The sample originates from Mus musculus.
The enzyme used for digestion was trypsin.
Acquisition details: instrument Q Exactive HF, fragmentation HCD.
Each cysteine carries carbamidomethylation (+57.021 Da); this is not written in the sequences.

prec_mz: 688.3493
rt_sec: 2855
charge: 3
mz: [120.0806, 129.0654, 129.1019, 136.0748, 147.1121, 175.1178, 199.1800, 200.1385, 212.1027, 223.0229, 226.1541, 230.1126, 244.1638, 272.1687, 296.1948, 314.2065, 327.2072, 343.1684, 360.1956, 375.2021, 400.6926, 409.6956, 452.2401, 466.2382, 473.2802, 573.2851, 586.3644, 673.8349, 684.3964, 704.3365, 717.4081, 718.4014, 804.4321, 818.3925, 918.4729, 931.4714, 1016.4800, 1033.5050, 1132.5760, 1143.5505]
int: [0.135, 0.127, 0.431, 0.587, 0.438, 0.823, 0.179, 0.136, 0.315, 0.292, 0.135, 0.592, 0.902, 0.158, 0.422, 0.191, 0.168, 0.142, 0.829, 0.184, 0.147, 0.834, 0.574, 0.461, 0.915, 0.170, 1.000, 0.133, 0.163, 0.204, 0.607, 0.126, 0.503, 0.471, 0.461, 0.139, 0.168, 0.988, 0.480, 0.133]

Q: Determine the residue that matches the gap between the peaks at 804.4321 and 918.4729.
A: They sit 114.0408 apart, and that matches asparagine (N) (residue mass 114.0429).

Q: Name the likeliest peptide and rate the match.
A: GATLSHHNIVN[Deamidated]NSMLIGQR (prob. 98%)

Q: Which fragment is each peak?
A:
b2: 129.0654
y1: 175.1178
b3-H2O: 212.1027
b3: 230.1126
y3-NH3: 343.1684
y3: 360.1956
b8-H2O(2+): 400.6926
b8(2+): 409.6956
b9(2+): 466.2382
y4: 473.2802
b11(2+): 573.2851
y5: 586.3644
b7: 704.3365
y6: 717.4081
y7: 804.4321
b8: 818.3925
y8: 918.4729
b9: 931.4714
y9-NH3: 1016.4800
y9: 1033.5050
y10: 1132.5760